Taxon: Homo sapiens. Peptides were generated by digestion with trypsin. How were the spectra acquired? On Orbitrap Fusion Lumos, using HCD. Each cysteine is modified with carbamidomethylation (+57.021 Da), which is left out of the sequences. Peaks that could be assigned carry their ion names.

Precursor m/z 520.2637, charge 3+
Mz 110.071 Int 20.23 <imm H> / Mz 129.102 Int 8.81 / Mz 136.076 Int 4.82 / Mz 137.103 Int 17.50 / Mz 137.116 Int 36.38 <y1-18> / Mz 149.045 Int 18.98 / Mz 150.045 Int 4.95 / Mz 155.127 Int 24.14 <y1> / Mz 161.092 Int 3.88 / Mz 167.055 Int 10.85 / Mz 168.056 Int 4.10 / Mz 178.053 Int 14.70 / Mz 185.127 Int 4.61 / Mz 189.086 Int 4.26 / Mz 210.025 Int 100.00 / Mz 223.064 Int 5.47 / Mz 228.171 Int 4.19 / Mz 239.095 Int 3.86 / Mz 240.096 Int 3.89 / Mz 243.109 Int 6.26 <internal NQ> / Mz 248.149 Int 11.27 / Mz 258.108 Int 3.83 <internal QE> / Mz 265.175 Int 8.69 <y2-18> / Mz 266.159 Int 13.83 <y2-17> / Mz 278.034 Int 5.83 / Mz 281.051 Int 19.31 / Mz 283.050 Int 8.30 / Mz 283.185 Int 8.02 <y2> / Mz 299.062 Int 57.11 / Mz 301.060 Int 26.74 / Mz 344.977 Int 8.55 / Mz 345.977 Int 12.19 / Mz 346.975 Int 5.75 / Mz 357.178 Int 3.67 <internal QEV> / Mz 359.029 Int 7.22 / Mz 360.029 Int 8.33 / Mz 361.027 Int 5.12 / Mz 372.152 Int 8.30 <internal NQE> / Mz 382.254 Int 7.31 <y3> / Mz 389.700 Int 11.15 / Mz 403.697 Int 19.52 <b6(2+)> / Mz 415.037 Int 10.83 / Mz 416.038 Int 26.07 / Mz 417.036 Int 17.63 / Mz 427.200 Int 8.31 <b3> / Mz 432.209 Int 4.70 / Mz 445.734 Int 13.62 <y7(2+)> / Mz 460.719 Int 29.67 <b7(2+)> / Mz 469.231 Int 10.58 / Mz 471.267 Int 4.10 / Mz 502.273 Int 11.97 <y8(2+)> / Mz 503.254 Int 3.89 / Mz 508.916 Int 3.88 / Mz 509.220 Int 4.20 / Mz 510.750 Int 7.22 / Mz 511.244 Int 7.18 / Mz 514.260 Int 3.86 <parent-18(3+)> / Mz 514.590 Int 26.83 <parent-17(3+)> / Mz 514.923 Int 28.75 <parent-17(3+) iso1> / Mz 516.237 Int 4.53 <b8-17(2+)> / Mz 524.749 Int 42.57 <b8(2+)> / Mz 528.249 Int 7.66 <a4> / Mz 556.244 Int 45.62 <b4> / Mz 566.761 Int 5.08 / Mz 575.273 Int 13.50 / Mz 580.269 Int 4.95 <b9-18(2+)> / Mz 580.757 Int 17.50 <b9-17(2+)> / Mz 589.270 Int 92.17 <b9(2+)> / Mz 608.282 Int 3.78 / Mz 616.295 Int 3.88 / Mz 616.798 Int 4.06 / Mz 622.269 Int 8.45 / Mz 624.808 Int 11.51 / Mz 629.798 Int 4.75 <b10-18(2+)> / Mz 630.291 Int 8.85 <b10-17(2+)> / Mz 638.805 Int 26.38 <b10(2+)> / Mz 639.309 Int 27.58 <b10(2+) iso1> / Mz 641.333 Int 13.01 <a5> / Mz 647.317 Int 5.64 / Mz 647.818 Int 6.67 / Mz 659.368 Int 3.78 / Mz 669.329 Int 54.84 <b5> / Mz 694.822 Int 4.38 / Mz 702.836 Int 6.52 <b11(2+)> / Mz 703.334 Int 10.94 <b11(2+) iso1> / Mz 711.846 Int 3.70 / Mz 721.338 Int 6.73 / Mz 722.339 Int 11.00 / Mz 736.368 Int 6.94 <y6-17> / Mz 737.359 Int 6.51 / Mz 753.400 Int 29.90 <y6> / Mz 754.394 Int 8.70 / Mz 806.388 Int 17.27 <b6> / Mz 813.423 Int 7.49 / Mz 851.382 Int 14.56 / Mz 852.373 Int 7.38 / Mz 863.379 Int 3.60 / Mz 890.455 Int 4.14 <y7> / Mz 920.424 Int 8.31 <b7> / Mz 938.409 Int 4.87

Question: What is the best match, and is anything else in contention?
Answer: {"R[Label:13C(6)15N(4)]MEELHNQEVQK[Label:13C(6)15N(2)]": "99%"}

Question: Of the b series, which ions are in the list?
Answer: b3, b4, b5, b6, b7, b8, b9, b10 and b11.

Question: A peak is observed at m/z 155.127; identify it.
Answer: The peak at m/z 155.127 is assigned to y1, which represents the last residue (K), charge 1+.

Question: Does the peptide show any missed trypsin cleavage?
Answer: Missed sites: 0.